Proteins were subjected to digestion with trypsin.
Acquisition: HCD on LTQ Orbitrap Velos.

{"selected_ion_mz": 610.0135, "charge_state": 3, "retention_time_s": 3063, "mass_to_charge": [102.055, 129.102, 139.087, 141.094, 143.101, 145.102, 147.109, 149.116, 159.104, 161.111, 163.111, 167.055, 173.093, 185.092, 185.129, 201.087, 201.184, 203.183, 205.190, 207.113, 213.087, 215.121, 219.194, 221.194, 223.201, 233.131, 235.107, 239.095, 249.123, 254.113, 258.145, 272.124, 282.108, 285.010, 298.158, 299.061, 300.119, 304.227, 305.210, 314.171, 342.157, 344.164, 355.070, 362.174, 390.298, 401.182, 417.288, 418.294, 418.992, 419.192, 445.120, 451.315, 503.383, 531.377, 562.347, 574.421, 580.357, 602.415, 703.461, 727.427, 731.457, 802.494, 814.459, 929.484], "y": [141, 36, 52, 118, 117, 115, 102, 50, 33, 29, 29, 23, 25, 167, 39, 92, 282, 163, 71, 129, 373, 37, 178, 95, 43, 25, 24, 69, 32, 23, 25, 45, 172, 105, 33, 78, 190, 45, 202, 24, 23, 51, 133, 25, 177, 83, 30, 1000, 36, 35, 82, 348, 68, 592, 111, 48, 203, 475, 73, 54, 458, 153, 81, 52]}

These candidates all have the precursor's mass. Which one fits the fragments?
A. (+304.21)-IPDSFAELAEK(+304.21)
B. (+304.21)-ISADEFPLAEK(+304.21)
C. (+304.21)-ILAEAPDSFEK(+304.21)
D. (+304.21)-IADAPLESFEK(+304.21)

Answer: C
Matching the b and y ions to the spectrum gives 3 for A, 3 for B, 10 for C and 5 for D.

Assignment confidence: high
Assigned peaks: [(451.315, "y1"), (580.357, "y2"), (727.427, "y3"), (814.459, "y4"), (929.484, "y5"), (418.294, "b1"), (531.377, "b2"), (602.415, "b3"), (731.457, "b4"), (802.494, "b5"), (562.347, "y2-18"), (390.298, "a1"), (503.383, "a2"), (574.421, "a3"), (703.461, "a4"), (173.093, "internal AE-28"), (185.092, "internal PD-28"), (185.129, "internal LA"), (201.087, "internal AE"), (207.113, "internal SF-28"), (213.087, "internal PD"), (235.107, "internal SF"), (254.113, "internal AEA-18"), (272.124, "internal AEA"), (282.108, "internal PDS-18"), (300.119, "internal PDS"), (314.171, "internal LAE"), (102.055, "immonium E"), (305.210, "whole tag")]